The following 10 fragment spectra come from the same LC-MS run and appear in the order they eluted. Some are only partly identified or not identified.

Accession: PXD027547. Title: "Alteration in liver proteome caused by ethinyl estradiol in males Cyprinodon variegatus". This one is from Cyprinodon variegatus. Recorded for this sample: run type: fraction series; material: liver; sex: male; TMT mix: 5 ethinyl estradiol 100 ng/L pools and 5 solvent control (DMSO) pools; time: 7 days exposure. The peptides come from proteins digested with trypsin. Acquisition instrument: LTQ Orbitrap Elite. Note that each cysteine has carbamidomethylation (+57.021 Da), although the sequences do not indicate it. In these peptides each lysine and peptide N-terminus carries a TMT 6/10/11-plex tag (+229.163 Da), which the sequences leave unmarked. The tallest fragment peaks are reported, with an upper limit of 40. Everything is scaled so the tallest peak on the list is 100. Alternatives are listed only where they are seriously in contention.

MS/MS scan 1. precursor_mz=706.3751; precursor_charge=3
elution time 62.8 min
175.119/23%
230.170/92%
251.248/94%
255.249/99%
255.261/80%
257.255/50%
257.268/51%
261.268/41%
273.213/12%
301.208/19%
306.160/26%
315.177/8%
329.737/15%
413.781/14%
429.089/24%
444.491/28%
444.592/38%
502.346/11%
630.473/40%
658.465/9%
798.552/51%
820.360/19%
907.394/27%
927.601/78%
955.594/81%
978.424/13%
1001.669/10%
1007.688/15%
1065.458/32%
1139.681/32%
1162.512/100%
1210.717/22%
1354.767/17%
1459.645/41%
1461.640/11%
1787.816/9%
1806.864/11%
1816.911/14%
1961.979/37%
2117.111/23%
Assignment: AKPAEPSASGAQEEMR (prob. 0.99)
PTMs: only the fixed ones | Chemical formula: C83[13C]8H151N23[15N]2O30S | Theoretical neutral mass: 2116.0988 Da | Share of listed intensity explained: 53% | Bond coverage: 11 of 15 | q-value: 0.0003 | Protein match: Coiled-coil-helix-coiled-coil-helix domain containing 6b (A0A3Q2CJY7) | Location: 62-77
Peak identities: y1 175.119; intact tag 230.170; a1 273.213; b1 301.208; y2 306.160; b2^2 329.737; b4^2 413.781; a2 630.473; b2 658.465; y7 820.360; y8 907.394; a5 927.601; b5 955.594; y9 978.424; y10 1065.458; b7 1139.681; y11 1162.512; b8 1210.717; b10 1354.767; y14 1459.645; y15 1816.911; prec 2117.111

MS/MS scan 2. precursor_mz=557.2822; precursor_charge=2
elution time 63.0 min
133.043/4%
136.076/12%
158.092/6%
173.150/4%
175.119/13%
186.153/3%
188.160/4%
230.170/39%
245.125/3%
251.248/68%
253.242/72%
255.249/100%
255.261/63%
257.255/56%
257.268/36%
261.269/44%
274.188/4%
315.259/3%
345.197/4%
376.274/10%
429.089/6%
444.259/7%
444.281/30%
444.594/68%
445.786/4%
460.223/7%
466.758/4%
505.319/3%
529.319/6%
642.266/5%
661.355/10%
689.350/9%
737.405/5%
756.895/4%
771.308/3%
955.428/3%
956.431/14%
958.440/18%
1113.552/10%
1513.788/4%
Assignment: LEGCYSR (prob. 0.90)
PTMs: only the fixed ones | Chemical formula: C44[13C]4H77N12[15N]O15S | Theoretical neutral mass: 1112.5487 Da | Share of listed intensity explained: 16% | Bond coverage: 5 of 6 | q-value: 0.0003 | Protein match: Large ribosomal subunit protein eL33 (A0A3Q2G7M4) | Location: 30-36
Peak identities: imm(C(cam)) 133.043; imm(Y) 136.076; y1-NH3 158.092; y1 175.119; intact tag 230.170; y2-NH3 245.125; a1 315.259; b3 529.319; y5 642.266; a4 661.355; b4 689.350; y6 771.308; prec 1113.552

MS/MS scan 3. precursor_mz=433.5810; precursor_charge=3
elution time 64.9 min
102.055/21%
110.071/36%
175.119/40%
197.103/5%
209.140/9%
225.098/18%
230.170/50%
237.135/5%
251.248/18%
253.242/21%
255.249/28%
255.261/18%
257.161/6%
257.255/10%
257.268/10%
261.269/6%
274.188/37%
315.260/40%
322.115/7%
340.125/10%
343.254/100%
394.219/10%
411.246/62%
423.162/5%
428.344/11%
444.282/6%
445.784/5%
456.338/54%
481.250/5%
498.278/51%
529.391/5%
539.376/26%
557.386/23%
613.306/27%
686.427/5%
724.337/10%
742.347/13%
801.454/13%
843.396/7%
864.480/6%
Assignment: LLTEDSHVR (prob. 0.99)
PTMs: only the fixed ones | Chemical formula: C53[13C]4H96N15[15N]O18 | Theoretical neutral mass: 1297.7193 Da | Share of listed intensity explained: 84% | Bond coverage: 8 of 8 | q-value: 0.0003 | Protein match: 3-keto-steroid reductase/17-beta-hydroxysteroid dehydrogenase 7 (HSD17B7, A0A3Q2GEM3) | Location: 22-30
Peak identities: imm(E) 102.055; imm(H) 110.071; y1 175.119; SH-CO internal 197.103; HV-CO internal 209.140; SH internal 225.098; intact tag 230.170; HV internal 237.135; y2-NH3 257.161; y2 274.188; a1 315.260; DSH-H2O internal 322.115; DSH internal 340.125; b1 343.254; y3-NH3 394.219; y3 411.246; a2 428.344; b2 456.338; y4-NH3 481.250; y4 498.278; a3 529.391; b3-H2O 539.376; b3 557.386; y5 613.306; b4 686.427; y6-H2O 724.337; y6 742.347; b5 801.454; y7 843.396

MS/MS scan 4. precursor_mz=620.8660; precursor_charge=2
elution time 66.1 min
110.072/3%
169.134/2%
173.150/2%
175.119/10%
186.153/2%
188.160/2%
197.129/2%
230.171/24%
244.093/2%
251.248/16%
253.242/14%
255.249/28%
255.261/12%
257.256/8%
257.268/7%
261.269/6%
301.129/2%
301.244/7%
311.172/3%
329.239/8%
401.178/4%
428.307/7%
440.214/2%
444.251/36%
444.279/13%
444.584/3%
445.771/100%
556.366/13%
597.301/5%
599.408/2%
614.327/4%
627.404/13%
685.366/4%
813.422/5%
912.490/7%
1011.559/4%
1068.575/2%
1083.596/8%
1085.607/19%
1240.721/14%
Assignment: VVQAPVNER (prob. 0.99)
PTMs: only the fixed ones | Chemical formula: C51[13C]4H94N15[15N]O16 | Theoretical neutral mass: 1239.7138 Da | Share of listed intensity explained: 31% | Bond coverage: 5 of 8 | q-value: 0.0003 | Protein match: Methionine aminopeptidase 2 (METAP2, A0A3Q2FXX8) | Location: 10-18
Peak identities: y1 175.119; intact tag 230.171; a1 301.244; PVN internal 311.172; b1 329.239; y3-NH3 401.178; b2 428.307; PVNE internal 440.214; b3 556.366; y5-NH3 597.301; a4 599.408; y5 614.327; b4 627.404; y6 685.366; y7 813.422; y8 912.490; prec 1240.721

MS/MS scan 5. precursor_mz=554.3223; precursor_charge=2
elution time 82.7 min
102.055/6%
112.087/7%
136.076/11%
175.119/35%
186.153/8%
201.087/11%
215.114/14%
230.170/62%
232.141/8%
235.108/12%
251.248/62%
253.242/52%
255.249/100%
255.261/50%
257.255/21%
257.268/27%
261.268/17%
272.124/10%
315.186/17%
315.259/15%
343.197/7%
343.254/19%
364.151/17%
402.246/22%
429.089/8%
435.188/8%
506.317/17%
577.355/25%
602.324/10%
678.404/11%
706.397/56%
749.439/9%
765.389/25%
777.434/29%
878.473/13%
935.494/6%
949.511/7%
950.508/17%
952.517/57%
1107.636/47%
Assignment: LYAEAVGR (prob. 0.99)
PTMs: only the fixed ones | Chemical formula: C47[13C]4H83N12[15N]O14 | Theoretical neutral mass: 1106.6287 Da | Share of listed intensity explained: 49% | Bond coverage: 7 of 7 | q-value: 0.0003
Peak identities: imm(E) 102.055; imm(R-NH3) 112.087; imm(Y) 136.076; y1 175.119; y2-NH3 215.114; intact tag 230.170; y2 232.141; AEA internal 272.124; a1 315.259; b1 343.254; YAE internal 364.151; y4 402.246; YAEA internal 435.188; b2 506.317; b3 577.355; y6 602.324; a4 678.404; b4 706.397; a5 749.439; y7 765.389; b5 777.434; prec 1107.636

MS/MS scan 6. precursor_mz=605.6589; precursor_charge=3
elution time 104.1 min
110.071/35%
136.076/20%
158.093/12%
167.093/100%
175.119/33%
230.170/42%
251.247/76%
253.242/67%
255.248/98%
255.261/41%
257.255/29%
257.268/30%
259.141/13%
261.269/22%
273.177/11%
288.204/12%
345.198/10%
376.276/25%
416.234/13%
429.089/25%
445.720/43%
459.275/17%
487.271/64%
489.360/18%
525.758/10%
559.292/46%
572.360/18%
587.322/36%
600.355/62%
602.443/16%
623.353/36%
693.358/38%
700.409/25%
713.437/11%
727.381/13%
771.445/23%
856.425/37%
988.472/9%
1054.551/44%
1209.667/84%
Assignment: EGALLNTGHFEELR (prob. 0.99)
PTMs: only the fixed ones | Chemical formula: C77[13C]4H128N21[15N]O25 | Theoretical neutral mass: 1813.9526 Da | Share of listed intensity explained: 26% | Bond coverage: 7 of 13 | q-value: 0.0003
Peak identities: imm(H) 110.071; y1-NH3 158.093; y1 175.119; intact tag 230.170; y2 288.204; b2 416.234; a3 459.275; b3 487.271; a4 572.360; b4 600.355; y5 693.358; b5 713.437

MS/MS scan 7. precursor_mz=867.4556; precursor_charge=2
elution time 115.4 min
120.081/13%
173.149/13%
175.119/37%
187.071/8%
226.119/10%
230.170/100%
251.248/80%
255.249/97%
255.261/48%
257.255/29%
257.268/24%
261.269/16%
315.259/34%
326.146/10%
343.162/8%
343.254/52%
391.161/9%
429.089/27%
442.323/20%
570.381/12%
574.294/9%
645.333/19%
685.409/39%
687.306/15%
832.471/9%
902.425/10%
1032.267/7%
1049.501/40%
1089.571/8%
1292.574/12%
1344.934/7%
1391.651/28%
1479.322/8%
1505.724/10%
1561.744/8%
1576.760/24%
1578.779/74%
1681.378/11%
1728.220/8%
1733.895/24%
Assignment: LVQDFQEAGGVGER (prob. 0.99)
PTMs: only the fixed ones | Chemical formula: C72[13C]4H121N20[15N]O25 | Theoretical neutral mass: 1732.8947 Da | Share of listed intensity explained: 48% | Bond coverage: 8 of 13 | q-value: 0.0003
Peak identities: imm(F) 120.081; y1 175.119; intact tag 230.170; a1 315.259; VQD internal 343.162; b1 343.254; QDF internal 391.161; b2 442.323; b3 570.381; y6 574.294; y7 645.333; b4 685.409; b5 832.471; y9 902.425; y10 1049.501; b7 1089.571; y12 1292.574; y13 1391.651; prec 1733.895

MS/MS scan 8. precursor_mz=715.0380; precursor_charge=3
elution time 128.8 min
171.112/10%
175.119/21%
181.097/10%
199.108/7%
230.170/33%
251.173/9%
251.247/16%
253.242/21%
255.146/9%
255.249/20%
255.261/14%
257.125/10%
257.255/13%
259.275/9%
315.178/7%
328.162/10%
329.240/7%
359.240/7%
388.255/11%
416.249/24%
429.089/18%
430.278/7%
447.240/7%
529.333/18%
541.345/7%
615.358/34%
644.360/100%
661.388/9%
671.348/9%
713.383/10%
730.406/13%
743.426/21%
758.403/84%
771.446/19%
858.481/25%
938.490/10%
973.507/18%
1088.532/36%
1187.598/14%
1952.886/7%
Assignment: WIDNPTVDDSGVGQAAIR (prob. 0.99)
PTMs: only the fixed ones | Chemical formula: C90[13C]4H148N25[15N]O31 | Theoretical neutral mass: 2142.0908 Da | Share of listed intensity explained: 71% | Bond coverage: 13 of 17 | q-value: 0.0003 | Protein match: Vinculin (A0A3Q2EI91) | Location: 503-520
Peak identities: PT-CO internal 171.112; y1 175.119; PT-H2O internal 181.097; PT internal 199.108; intact tag 230.170; GQA internal 257.125; GQAA internal 328.162; y3 359.240; a1 388.255; b1 416.249; y4 430.278; b2 529.333; y6 615.358; b3 644.360; a4 730.406; b4 758.403; y8 771.446; y9 858.481; b6-H2O 938.490; y10 973.507; y11 1088.532; y12 1187.598

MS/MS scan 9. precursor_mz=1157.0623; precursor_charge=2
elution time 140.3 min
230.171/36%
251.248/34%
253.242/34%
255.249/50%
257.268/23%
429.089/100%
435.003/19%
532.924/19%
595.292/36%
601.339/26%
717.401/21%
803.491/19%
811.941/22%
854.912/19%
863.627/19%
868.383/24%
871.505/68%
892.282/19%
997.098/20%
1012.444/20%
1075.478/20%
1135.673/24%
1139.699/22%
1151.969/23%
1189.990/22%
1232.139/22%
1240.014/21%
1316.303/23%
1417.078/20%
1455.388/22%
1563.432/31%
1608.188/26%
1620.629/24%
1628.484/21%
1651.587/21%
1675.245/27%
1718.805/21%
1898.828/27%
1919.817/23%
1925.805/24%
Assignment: SYDTDGSGVIGADELPNAFR (prob. 0.60)
Peak identities: intact tag 230.171; b3 595.292; y6 717.401; b6 868.383; b8 1012.444; y17 1718.805

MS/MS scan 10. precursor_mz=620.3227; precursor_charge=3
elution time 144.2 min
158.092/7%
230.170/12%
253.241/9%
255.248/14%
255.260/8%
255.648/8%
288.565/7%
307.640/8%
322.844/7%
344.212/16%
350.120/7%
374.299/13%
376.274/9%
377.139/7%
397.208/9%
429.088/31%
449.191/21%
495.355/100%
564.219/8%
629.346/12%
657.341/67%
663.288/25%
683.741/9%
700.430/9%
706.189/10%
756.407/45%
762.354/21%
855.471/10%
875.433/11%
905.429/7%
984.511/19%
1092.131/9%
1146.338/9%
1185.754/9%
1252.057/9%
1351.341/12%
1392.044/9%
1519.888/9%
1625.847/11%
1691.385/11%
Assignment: NPSEVVELVVDNCR (prob. 0.99)
PTMs: only the fixed ones | Chemical formula: C75[13C]4H132N21[15N]O27S | Theoretical neutral mass: 1857.9458 Da | Share of listed intensity explained: 43% | Bond coverage: 9 of 13 | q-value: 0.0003
Peak identities: y1-NH3 158.092; intact tag 230.170; b1 344.212; y3 449.191; y4 564.219; a4 629.346; b4 657.341; y5 663.288; b5 756.407; y6 762.354; b6 855.471; y7 875.433; b7 984.511